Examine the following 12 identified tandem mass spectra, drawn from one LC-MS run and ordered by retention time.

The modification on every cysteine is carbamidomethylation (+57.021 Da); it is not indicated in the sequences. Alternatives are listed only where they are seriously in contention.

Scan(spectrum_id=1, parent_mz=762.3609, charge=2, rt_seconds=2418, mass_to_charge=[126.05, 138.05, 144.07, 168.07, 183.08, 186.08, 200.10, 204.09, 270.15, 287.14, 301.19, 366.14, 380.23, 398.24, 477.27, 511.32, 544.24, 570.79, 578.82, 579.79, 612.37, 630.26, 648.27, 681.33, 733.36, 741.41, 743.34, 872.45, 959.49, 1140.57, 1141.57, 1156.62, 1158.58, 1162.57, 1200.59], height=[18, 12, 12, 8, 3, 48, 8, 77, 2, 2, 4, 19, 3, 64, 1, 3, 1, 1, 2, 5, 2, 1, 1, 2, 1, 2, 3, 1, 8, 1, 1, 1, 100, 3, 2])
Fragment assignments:
m/z 1158.58: Y0
m/z 204.09: ox HexNAc
m/z 398.24: y4
m/z 186.08: ox HexNAc-H2O
m/z 366.14: ox HexHexNAc
m/z 144.07: ox HexNAc fragment
m/z 138.05: ox HexNAc fragment
m/z 200.10: b2
m/z 959.49: y9
m/z 168.07: ox HexNAc-2H2O
m/z 579.79: Y0^2
m/z 301.19: y3
m/z 183.08: b2-NH3
m/z 743.34: b7-H2O
m/z 380.23: y4-H2O
m/z 511.32: y5
m/z 287.14: b3
m/z 612.37: y6
m/z 741.41: y7
m/z 681.33: Y1^2
m/z 872.45: y8
m/z 630.26: b6-H2O
m/z 648.27: b6
Proposed sequence: AQSMETLPPGK with O-linked sugar of composition HexNAc1Hex1 (+365.132 Da) (unlocalised)
Confidence: 90%

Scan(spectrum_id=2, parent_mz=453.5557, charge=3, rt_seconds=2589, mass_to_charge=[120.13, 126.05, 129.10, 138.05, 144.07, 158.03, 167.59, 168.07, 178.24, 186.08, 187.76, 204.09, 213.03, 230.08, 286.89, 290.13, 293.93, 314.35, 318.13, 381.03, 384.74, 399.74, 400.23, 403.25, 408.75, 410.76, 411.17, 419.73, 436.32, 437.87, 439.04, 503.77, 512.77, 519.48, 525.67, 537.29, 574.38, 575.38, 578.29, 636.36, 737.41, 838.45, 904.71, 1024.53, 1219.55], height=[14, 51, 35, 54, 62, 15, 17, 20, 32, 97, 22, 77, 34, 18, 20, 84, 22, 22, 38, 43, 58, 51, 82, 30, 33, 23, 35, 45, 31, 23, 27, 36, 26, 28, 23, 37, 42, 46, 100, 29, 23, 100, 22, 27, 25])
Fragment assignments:
m/z 838.45: y8
m/z 578.29: Y0^2
m/z 186.08: ox HexNAc-H2O
m/z 290.13: a2
m/z 400.23: y4
m/z 204.09: ox HexNAc
m/z 144.07: ox HexNAc fragment
m/z 138.05: ox HexNAc fragment
m/z 419.73: y8^2
m/z 318.13: b2
m/z 537.29: y5
m/z 503.77: y9-H2O^2
m/z 636.36: y6
m/z 1024.53: y9
m/z 512.77: y9^2
m/z 737.41: y7
m/z 168.07: ox HexNAc-2H2O
Proposed sequence: MWTTVHPGAR, carrying O-linked sugar of composition HexNAc1 (+203.079 Da) at an undetermined site
Confidence: 90%

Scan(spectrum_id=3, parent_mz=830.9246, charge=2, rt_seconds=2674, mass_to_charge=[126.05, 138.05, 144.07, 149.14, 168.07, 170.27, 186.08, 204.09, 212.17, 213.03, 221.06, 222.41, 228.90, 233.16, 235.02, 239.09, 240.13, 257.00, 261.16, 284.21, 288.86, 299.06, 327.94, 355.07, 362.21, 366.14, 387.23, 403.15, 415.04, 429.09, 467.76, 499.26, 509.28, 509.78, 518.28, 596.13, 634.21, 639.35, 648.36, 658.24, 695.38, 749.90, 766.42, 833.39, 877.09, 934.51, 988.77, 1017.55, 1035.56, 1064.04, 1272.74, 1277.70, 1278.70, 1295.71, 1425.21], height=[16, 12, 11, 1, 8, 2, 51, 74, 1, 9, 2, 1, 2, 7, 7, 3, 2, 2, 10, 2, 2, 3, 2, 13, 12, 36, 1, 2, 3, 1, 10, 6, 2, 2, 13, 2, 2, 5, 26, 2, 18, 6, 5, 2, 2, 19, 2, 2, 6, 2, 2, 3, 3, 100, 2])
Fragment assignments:
m/z 1295.71: Y0
m/z 204.09: ox HexNAc
m/z 186.08: ox HexNAc-H2O
m/z 366.14: ox HexHexNAc
m/z 648.36: Y0^2
m/z 934.51: b9
m/z 695.38: y6
m/z 518.28: b10^2
m/z 362.21: b3
m/z 138.05: ox HexNAc fragment
m/z 144.07: ox HexNAc fragment
m/z 261.16: b2
m/z 467.76: b9^2
m/z 168.07: ox HexNAc-2H2O
m/z 233.16: a2
m/z 749.90: Y1^2
m/z 1035.56: b10
m/z 499.26: y4
m/z 766.42: y7
m/z 509.78: b10-H2O^2 iso1
m/z 509.28: b10-H2O^2
m/z 240.13: internal PAA
m/z 1017.55: b10-H2O
Proposed sequence: IFTPAAPVHTNK, carrying O-linked sugar of composition HexNAc1Hex1 (+365.132 Da) at an undetermined site
Confidence: 90%

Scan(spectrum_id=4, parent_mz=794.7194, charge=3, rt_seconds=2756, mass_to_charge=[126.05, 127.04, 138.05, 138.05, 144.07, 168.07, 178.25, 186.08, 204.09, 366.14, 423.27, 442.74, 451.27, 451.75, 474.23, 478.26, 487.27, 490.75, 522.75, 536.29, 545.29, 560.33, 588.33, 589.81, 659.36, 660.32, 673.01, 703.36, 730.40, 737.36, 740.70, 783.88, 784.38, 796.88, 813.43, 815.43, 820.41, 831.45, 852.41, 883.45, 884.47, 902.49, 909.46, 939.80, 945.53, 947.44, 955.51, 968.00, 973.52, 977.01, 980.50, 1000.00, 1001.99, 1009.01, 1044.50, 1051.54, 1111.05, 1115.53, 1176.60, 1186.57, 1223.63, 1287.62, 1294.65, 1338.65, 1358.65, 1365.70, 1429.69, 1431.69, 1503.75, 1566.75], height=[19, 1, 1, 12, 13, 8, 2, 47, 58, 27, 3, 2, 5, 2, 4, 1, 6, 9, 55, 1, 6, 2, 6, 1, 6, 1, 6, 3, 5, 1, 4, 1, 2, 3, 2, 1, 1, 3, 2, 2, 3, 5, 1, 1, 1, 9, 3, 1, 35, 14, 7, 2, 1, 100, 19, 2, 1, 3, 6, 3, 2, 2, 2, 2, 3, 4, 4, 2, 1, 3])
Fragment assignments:
m/z 1009.01: Y0^2
m/z 204.09: ox HexNAc
m/z 522.75: y9^2
m/z 186.08: ox HexNAc-H2O
m/z 973.52: b10
m/z 366.14: ox HexHexNAc
m/z 1044.50: y9
m/z 144.07: ox HexNAc fragment
m/z 138.05: ox HexNAc fragment
m/z 490.75: y9-CH4SO^2
m/z 947.44: y8
m/z 168.07: ox HexNAc-2H2O
m/z 980.50: y9-CH4SO
m/z 659.36: b6
m/z 545.29: y4
m/z 588.33: b5
m/z 487.27: b10^2
m/z 673.01: Y0^3
m/z 902.49: b9
m/z 451.27: b4
m/z 730.40: b7
m/z 474.23: y8^2
m/z 1365.70: y14-CH4SO
m/z 1429.69: y14
m/z 740.70: Y1^3
m/z 703.36: y6
m/z 423.27: a4
m/z 1566.75: y15
m/z 1115.53: y10
m/z 831.45: b8
m/z 884.47: b9-H2O
m/z 1358.65: y13
m/z 1186.57: y11
m/z 955.51: b10-H2O
m/z 883.45: y8-CH4SO
m/z 1287.62: y12
m/z 1294.65: y13-CH4SO
m/z 560.33: a5
m/z 784.38: y15^2 iso1
m/z 442.74: b9-H2O^2
m/z 813.43: b8-H2O
m/z 451.75: b9^2
m/z 852.41: y16^2
m/z 1051.54: y10-CH4SO
m/z 783.88: y15^2
m/z 945.53: a10
m/z 820.41: y16-CH4SO^2
m/z 478.26: b10-H2O^2
Proposed sequence: LSLHHAATAAPPM(ox)GTPLCR, carrying O-linked sugar of composition HexNAc1Hex1 (+365.132 Da) at an undetermined site
Confidence: 90%

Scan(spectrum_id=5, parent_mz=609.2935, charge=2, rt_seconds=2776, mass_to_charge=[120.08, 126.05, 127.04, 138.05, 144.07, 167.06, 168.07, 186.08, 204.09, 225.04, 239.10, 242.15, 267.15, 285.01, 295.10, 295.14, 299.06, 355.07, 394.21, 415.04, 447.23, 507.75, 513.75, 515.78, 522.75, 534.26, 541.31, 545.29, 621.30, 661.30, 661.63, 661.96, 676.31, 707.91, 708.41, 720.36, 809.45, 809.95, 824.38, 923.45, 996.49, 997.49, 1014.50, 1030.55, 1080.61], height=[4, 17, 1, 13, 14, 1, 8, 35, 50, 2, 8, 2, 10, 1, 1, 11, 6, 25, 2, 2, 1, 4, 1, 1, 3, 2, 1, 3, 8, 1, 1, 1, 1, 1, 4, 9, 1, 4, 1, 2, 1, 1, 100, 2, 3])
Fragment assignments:
m/z 1014.50: Y0
m/z 204.09: ox HexNAc
m/z 186.08: ox HexNAc-H2O
m/z 144.07: ox HexNAc fragment
m/z 138.05: ox HexNAc fragment
m/z 295.14: b2
m/z 267.15: a2
m/z 720.36: y7
m/z 621.30: y6
m/z 168.07: ox HexNAc-2H2O
m/z 507.75: Y0^2
m/z 120.08: imm(F)
m/z 534.26: y5
m/z 394.21: b3
m/z 447.23: y4
Proposed sequence: FFVSSSQGR with O-linked sugar of composition HexNAc1 (+203.079 Da); the site is not settled
Confidence: 90%

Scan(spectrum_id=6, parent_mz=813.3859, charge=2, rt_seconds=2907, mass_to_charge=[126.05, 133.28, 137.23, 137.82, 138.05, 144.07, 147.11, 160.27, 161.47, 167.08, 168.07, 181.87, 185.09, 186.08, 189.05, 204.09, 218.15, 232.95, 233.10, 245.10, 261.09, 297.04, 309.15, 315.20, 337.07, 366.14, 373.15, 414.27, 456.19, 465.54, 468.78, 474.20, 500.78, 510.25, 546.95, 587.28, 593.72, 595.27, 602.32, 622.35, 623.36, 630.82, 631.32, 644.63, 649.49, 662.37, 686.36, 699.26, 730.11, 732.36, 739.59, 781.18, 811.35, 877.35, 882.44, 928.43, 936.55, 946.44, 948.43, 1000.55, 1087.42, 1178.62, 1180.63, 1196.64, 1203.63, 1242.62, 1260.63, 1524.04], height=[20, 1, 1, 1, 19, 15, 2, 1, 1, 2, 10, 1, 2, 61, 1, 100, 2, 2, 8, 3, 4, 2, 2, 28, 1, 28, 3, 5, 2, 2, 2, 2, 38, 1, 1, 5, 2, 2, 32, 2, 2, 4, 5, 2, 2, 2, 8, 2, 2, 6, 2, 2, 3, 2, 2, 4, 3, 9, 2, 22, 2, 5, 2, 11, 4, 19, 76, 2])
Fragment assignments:
m/z 204.09: ox HexNAc
m/z 1260.63: Y0
m/z 186.08: ox HexNAc-H2O
m/z 500.78: y9^2
m/z 366.14: ox HexHexNAc
m/z 315.20: y3
m/z 1000.55: y9
m/z 138.05: ox HexNAc fragment
m/z 144.07: ox HexNAc fragment
m/z 168.07: ox HexNAc-2H2O
m/z 946.44: b8
m/z 233.10: a2
m/z 686.36: internal PM(ox)QTLV
m/z 732.36: Y1^2
m/z 631.32: Y0^2 iso1
m/z 414.27: y4
m/z 587.28: internal PM(ox)QTL
m/z 261.09: b2
m/z 928.43: b8-H2O
m/z 630.82: Y0^2
m/z 373.15: internal PM(ox)Q
m/z 936.55: y9-CH4SO
m/z 245.10: internal PM(ox)
m/z 882.44: b8-CH4SO
m/z 474.20: internal PM(ox)QT
m/z 468.78: y9-CH4SO^2
m/z 147.11: y1
m/z 218.15: y2
Proposed sequence: EMPM(ox)QT(O-HexNAc1Hex1)LVPAK
Confidence: 90%
Molecular formula: C68H116N14O27S2

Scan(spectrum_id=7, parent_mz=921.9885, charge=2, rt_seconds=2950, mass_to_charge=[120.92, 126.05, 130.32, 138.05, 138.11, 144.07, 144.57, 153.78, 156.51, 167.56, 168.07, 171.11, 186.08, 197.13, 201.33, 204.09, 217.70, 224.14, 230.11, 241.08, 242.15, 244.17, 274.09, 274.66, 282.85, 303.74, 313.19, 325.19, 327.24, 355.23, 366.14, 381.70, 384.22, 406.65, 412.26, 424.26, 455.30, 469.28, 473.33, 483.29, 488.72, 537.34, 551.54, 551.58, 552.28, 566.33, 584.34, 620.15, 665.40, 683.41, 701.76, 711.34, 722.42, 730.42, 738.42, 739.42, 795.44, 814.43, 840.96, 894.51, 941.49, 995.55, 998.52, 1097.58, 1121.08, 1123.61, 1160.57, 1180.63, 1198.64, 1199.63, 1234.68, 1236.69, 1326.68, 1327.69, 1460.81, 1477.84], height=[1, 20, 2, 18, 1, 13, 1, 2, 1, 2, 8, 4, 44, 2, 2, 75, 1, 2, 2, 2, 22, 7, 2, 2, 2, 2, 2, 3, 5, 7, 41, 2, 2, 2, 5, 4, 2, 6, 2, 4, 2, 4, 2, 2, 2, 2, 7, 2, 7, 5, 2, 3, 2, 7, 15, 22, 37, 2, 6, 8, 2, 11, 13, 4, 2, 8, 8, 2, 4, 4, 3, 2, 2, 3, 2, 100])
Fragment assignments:
m/z 1477.84: Y0
m/z 204.09: ox HexNAc
m/z 186.08: ox HexNAc-H2O
m/z 366.14: ox HexHexNAc
m/z 795.44: y9
m/z 242.15: b3
m/z 739.42: Y0^2
m/z 138.05: ox HexNAc fragment
m/z 738.42: y8
m/z 144.07: ox HexNAc fragment
m/z 995.55: y11
m/z 168.07: ox HexNAc-2H2O
m/z 894.51: y10
m/z 1123.61: y12
m/z 584.34: b6
m/z 665.40: b7-H2O
m/z 355.23: b4
m/z 244.17: y2
m/z 469.28: y5
m/z 840.96: Y1^2
m/z 683.41: b7
m/z 327.24: a4
m/z 412.26: y4
m/z 171.11: b2
m/z 483.29: b5
m/z 1234.68: b14
m/z 566.33: b6-H2O
m/z 1236.69: y13
m/z 722.42: b8-H2O
m/z 384.22: internal AALQ
m/z 313.19: internal ALQ
m/z 455.30: a5
m/z 230.11: internal QT
m/z 224.14: b3-H2O
Proposed sequence: VAALQTVGPTAGPAPK with O-linked sugar of composition HexNAc1Hex1 (+365.132 Da); the site is not settled
Confidence: 90%

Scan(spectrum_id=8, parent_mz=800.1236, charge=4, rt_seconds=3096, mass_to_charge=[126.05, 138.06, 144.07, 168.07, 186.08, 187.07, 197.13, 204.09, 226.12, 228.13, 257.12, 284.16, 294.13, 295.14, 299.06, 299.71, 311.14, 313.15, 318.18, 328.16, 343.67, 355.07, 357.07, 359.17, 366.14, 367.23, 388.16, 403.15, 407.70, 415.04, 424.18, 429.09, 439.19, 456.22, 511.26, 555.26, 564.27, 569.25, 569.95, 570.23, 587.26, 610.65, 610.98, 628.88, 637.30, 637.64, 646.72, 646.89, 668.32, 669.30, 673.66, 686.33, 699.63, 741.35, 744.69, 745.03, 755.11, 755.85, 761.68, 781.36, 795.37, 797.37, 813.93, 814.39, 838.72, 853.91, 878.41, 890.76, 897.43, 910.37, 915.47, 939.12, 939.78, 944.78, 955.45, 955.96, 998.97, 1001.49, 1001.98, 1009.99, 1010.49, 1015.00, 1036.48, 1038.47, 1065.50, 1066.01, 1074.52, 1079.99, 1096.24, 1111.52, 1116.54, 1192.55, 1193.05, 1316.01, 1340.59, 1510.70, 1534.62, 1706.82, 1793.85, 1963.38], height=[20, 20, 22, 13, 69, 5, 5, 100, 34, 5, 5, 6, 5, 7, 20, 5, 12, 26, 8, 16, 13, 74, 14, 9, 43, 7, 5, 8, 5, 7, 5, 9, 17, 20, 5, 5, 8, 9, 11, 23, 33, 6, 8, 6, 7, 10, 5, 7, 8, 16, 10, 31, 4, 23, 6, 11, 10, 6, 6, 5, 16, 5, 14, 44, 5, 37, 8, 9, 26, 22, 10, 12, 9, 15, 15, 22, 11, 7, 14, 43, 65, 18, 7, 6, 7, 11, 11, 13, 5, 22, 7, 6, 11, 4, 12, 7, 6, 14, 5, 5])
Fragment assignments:
m/z 204.09: ox HexNAc
m/z 186.08: ox HexNAc-H2O
m/z 1010.49: y19^2 iso1
m/z 814.39: b7
m/z 1009.99: y19^2
m/z 366.14: ox HexHexNAc
m/z 853.91: y16^2
m/z 226.12: internal QP
m/z 587.26: b5
m/z 686.33: b6
m/z 897.43: y17^2
m/z 313.15: internal PQS
m/z 570.23: b5-NH3
m/z 144.07: ox HexNAc fragment
m/z 910.37: y8
m/z 456.22: b4
m/z 138.06: ox HexNAc fragment
m/z 439.19: b4-NH3
m/z 328.16: b3
m/z 669.30: b6-NH3
m/z 944.78: Y0^3
m/z 1706.82: y16
m/z 168.07: ox HexNAc-2H2O
m/z 311.14: b3-NH3
m/z 1340.59: y12
m/z 1066.01: y20-NH3^2 iso1
m/z 673.66: y19^3
m/z 359.17: internal QMV
m/z 569.25: b5-H2O
m/z 668.32: b6-H2O
m/z 878.41: y24^3
m/z 318.18: y3
m/z 295.14: internal PQS-H2O
m/z 1510.70: y14
m/z 1065.50: y20-NH3^2
m/z 367.23: internal PVAV
m/z 755.85: y14^2
m/z 1038.47: y9
m/z 284.16: internal SPV
m/z 388.16: internal QQM
m/z 228.13: internal VQ
m/z 197.13: internal PV
m/z 1793.85: y17
m/z 257.12: internal QQ
Proposed sequence: QAQQMVQPQSPVAVSQSKPGCYDNGK, carrying O-linked sugar of composition HexNAc1Hex1 (+365.132 Da) at an undetermined site
Confidence: 90%

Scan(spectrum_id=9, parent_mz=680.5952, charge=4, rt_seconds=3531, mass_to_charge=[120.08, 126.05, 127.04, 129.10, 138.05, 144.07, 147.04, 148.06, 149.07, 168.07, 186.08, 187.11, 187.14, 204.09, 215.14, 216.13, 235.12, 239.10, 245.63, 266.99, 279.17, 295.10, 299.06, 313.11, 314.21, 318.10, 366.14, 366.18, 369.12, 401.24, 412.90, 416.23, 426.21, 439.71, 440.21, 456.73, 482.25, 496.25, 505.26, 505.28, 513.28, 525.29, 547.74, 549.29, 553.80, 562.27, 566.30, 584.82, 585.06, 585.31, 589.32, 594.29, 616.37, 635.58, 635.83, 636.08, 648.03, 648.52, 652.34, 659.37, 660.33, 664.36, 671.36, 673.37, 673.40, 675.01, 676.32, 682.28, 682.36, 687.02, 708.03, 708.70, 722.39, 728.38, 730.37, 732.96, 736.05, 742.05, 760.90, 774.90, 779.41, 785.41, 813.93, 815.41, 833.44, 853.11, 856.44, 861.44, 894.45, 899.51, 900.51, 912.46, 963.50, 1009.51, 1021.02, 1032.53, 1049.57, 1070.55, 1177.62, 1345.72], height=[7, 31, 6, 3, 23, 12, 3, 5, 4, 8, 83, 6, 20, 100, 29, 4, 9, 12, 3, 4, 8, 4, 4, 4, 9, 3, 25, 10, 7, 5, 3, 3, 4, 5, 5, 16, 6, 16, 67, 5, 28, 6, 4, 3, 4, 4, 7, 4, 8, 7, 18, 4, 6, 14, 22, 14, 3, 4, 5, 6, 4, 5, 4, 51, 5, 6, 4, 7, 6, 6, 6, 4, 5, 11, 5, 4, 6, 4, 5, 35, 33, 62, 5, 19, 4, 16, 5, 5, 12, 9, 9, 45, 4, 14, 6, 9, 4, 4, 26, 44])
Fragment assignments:
m/z 204.09: ox HexNAc
m/z 186.08: ox HexNAc-H2O
m/z 505.26: y10^2
m/z 785.41: Y0^3
m/z 673.37: b14^2
m/z 912.46: y9
m/z 1345.72: b14
m/z 215.14: b2
m/z 513.28: y4
m/z 1177.62: b12
m/z 366.14: ox HexHexNAc
m/z 138.05: ox HexNAc fragment
m/z 187.14: a2
m/z 815.41: y8
m/z 589.32: b12^2
m/z 853.11: Y1^3
m/z 496.25: y10-H2O^2
m/z 456.73: y9^2
m/z 1009.51: y10
m/z 144.07: ox HexNAc fragment
m/z 894.45: y9-H2O
m/z 728.38: y7
m/z 314.21: b3
m/z 235.12: internal PH
m/z 279.17: y2
m/z 168.07: ox HexNAc-2H2O
m/z 120.08: imm(F)
m/z 1021.02: y21^2
m/z 525.29: b10^2
m/z 616.37: b6
m/z 187.11: internal VS
m/z 401.24: b4
m/z 664.36: b14-H2O^2
m/z 813.93: b17^2
m/z 553.80: b11^2
m/z 1070.55: y22^2
m/z 833.44: b18-H2O^2
m/z 671.36: y6
m/z 562.27: internal PQAHGA
m/z 216.13: internal SK
m/z 1049.57: b10
m/z 416.23: y3
Proposed sequence: TLVSSKPQAHGAPAPPSGSAPHFL with O-linked sugar of composition HexNAc1Hex1 (+365.132 Da); the site is not settled
Confidence: 90%

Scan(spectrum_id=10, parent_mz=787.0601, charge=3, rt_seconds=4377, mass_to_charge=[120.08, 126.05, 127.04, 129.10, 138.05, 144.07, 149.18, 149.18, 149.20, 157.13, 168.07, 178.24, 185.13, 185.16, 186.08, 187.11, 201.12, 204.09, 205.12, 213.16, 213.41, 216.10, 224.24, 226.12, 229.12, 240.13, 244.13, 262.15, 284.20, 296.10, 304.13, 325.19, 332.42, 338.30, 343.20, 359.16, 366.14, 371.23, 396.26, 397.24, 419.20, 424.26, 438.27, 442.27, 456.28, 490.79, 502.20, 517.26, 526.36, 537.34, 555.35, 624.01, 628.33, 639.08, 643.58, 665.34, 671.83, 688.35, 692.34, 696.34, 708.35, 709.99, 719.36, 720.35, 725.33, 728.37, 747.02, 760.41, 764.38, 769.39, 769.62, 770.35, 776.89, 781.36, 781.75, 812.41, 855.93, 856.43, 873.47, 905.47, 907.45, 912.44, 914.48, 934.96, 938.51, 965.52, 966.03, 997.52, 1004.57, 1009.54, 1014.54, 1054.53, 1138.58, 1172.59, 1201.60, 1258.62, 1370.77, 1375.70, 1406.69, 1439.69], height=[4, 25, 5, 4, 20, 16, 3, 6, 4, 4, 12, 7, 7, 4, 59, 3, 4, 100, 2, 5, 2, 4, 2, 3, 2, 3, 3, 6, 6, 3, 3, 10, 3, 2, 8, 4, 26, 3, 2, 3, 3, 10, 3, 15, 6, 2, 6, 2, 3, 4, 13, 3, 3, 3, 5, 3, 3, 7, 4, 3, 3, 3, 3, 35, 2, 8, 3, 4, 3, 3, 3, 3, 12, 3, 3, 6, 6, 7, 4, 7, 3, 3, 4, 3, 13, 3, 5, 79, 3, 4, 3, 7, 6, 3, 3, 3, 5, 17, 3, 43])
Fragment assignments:
m/z 204.09: ox HexNAc
m/z 997.52: Y0^2
m/z 186.08: ox HexNAc-H2O
m/z 1439.69: y13
m/z 720.35: y13^2
m/z 366.14: ox HexHexNAc
m/z 138.05: ox HexNAc fragment
m/z 1375.70: y13-CH4SO
m/z 144.07: ox HexNAc fragment
m/z 442.27: b5
m/z 555.35: b6
m/z 938.51: y8
m/z 776.89: y14^2
m/z 168.07: ox HexNAc-2H2O
m/z 424.26: b5-H2O
m/z 728.37: y6
m/z 856.43: y16^2 iso1
m/z 688.35: y13-CH4SO^2
m/z 185.13: b2
m/z 905.47: y17^2
m/z 284.20: b3
m/z 1138.58: y10
m/z 262.15: y2
m/z 502.20: internal PGM(ox)EA
m/z 855.93: y16^2
m/z 812.41: y15^2
m/z 213.16: internal LV
m/z 873.47: y17-CH4SO^2
m/z 537.34: b6-H2O
m/z 157.13: a2
m/z 185.16: internal LV-CO
m/z 1009.54: y9
m/z 201.12: internal LS
m/z 371.23: b4
m/z 671.83: y12^2
m/z 244.13: y4-NH3^2
m/z 187.11: internal VS
Proposed sequence: ALVSALPGM(ox)EAPLSHLESR and O-linked sugar of composition HexNAc1Hex1 (+365.132 Da), position not fixed by the fragments
Confidence: 90%

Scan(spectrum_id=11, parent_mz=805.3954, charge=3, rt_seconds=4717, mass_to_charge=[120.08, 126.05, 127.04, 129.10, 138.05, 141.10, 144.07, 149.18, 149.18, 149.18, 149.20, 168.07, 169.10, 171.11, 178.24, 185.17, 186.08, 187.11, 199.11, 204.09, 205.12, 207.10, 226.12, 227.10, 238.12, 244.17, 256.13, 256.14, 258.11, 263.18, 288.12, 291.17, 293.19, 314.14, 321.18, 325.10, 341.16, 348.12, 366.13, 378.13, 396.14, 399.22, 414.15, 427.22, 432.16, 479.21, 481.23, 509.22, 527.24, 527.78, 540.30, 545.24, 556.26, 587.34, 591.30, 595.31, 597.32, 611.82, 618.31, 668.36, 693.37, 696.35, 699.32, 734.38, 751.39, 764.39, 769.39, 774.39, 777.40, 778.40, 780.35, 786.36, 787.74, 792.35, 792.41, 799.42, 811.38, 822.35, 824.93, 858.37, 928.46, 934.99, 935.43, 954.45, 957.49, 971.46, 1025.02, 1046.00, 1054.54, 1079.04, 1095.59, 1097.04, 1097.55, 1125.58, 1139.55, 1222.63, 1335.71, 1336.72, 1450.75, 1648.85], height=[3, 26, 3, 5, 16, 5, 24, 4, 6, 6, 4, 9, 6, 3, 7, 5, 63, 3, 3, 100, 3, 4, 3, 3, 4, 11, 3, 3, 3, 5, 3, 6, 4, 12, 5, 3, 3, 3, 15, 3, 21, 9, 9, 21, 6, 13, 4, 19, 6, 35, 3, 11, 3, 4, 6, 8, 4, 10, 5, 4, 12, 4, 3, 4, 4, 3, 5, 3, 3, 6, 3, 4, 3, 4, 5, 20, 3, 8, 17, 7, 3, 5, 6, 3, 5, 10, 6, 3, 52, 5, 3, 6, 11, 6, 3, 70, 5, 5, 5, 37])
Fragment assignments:
m/z 204.09: ox HexNAc
m/z 1222.63: y12
m/z 186.08: ox HexNAc-H2O
m/z 1054.54: y10
m/z 1648.85: y16
m/z 527.78: y10^2
m/z 144.07: ox HexNAc fragment
m/z 427.22: y8-NH3^2
m/z 799.42: y7
m/z 824.93: y16^2
m/z 138.05: ox HexNAc fragment
m/z 314.14: internal PTD
m/z 244.17: y2
m/z 611.82: y12^2
m/z 168.07: ox HexNAc-2H2O
m/z 595.31: internal PTDLPA
m/z 1025.02: Y0^2
m/z 1125.58: y11
m/z 169.10: internal PA
m/z 1336.72: y13 iso1
m/z 1335.71: y13
m/z 957.49: y9
m/z 129.10: y1-H2O
m/z 141.10: internal PA-CO
m/z 1450.75: y14
m/z 587.34: y5
m/z 668.36: y13^2
m/z 238.12: internal APS-H2O
m/z 256.13: internal APS
m/z 187.11: y3^2
m/z 288.12: b3
m/z 199.11: internal PT
m/z 227.10: internal EP
m/z 171.11: internal PT-CO
m/z 556.26: internal PDLTE
Proposed sequence: SEALPTDLPAPSAPDLTEPK, carrying O-linked sugar of composition HexNAc1Hex1 (+365.132 Da) at an undetermined site
Confidence: 90%

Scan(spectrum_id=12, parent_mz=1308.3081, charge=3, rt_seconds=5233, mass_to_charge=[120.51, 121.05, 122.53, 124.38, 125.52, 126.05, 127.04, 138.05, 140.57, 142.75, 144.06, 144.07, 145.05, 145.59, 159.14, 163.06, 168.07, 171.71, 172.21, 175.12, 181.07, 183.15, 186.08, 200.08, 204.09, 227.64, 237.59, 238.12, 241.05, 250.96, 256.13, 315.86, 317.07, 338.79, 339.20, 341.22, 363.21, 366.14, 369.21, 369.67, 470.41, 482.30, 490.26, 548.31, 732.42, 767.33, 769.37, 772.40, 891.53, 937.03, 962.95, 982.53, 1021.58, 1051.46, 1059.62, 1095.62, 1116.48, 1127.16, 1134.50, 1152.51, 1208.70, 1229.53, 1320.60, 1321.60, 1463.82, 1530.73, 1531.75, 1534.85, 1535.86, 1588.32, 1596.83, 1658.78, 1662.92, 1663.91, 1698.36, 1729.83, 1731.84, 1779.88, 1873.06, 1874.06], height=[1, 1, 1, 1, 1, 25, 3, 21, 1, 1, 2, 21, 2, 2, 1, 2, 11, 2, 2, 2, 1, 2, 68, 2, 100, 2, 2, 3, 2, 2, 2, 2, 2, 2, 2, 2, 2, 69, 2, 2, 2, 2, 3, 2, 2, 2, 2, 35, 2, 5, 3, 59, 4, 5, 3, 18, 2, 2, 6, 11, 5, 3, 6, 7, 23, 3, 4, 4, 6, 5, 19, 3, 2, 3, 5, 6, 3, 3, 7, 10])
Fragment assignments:
m/z 204.09: ox HexNAc
m/z 366.14: ox HexHexNAc
m/z 186.08: ox HexNAc-H2O
m/z 982.53: y9
m/z 772.40: y7
m/z 1463.82: y14
m/z 144.07: ox HexNAc fragment
m/z 138.05: ox HexNAc fragment
m/z 1596.83: Y0^2
m/z 1095.62: y10
m/z 1152.51: b10
m/z 168.07: ox HexNAc-2H2O
m/z 1874.06: y18 iso1
m/z 1873.06: y18
m/z 1321.60: b12 iso1
m/z 1535.86: y15 iso1
m/z 1729.83: b16
m/z 1134.50: b10-H2O
m/z 1320.60: b12
m/z 1698.36: Y1^2
m/z 1208.70: y11
m/z 1051.46: b9
m/z 937.03: y18^2
m/z 1534.85: y15
m/z 1531.75: b14 iso1
m/z 490.26: y4
m/z 1658.78: b15
m/z 1530.73: b14
m/z 238.12: internal APS-H2O
m/z 1662.92: y16
m/z 369.21: internal PSAI
m/z 175.12: y1
m/z 732.42: y14^2
m/z 256.13: internal APS
m/z 482.30: internal PSAIL
m/z 339.20: internal PIQ
m/z 548.31: y10^2
Proposed sequence: IEETTM(ox)TTQTPAPIQAPSAILPLPGQSVER with O-linked sugar of composition HexNAc2Hex2 (+730.264 Da) (unlocalised)
Confidence: 90%

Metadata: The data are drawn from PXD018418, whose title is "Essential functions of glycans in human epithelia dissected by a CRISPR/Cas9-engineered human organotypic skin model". Sampled organism(s): Homo sapiens. Digest: trypsin. The data come from Orbitrap Fusion Lumos.